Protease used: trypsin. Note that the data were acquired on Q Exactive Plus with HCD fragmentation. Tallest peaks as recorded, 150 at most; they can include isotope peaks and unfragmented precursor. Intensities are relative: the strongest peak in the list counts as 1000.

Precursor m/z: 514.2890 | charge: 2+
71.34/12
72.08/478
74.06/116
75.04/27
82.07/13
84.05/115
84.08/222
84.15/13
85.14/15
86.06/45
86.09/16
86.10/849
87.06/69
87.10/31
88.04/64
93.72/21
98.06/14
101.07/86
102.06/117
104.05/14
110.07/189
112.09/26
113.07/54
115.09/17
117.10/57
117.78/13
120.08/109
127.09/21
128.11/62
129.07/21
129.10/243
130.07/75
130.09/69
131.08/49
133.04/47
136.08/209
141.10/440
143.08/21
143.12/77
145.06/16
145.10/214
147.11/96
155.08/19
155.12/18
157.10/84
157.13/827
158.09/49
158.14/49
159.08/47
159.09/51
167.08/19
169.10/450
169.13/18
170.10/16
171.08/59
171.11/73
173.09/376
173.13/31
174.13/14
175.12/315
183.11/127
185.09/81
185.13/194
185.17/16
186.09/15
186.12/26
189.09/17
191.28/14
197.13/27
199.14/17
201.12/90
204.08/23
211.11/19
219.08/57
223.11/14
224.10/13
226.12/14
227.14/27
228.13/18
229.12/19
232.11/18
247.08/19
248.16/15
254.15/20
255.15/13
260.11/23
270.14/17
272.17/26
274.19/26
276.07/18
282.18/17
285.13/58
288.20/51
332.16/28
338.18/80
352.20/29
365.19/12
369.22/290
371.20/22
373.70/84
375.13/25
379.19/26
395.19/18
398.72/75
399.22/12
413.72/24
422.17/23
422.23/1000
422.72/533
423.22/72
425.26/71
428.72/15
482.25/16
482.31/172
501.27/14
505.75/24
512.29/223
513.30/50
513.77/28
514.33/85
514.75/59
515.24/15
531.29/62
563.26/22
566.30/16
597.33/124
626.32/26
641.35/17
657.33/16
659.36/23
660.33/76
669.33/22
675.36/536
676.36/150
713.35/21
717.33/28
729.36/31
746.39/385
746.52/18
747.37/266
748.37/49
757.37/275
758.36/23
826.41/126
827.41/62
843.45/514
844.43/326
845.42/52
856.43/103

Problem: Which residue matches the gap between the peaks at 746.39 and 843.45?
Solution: Delta = 97.06; match: proline (P) (residue mass 97.05).

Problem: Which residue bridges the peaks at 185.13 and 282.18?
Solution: Delta = 97.05; match: proline (P) (residue mass 97.05).

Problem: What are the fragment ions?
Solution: y(1) +R 175.12, y(2) +L 288.20, y(3) +H 425.26, y(4) +S 512.29, y(5) +Y 675.36, y(5)(2+) 338.18, y(6) +A 746.39, y(6)(2+) 373.70, y(7) +P 843.45, y(7)(2+) 422.23, b(2) +AI 185.13, b(3) +P 282.18, y(1)-NH3 158.09, y(6)-NH3 729.36, y(6)-NH3(2+) 365.19, y(7)-NH3 826.41, y(7)-NH3(2+) 413.72, a(2) 157.13, PA-CO internal 141.10, PA internal 169.10, PAY internal 332.16, immonium L/I 86.10, immonium H 110.07, immonium R-NH3 112.09, immonium Y 136.08, immonium L/I 13C 87.10, a(2) 13C 158.14, PA internal 13C 170.10, y(5) 13C 676.36

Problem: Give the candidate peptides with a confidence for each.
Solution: AIPAYSHLR
Chance of being right: 99%

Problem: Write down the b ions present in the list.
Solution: b2 and b3.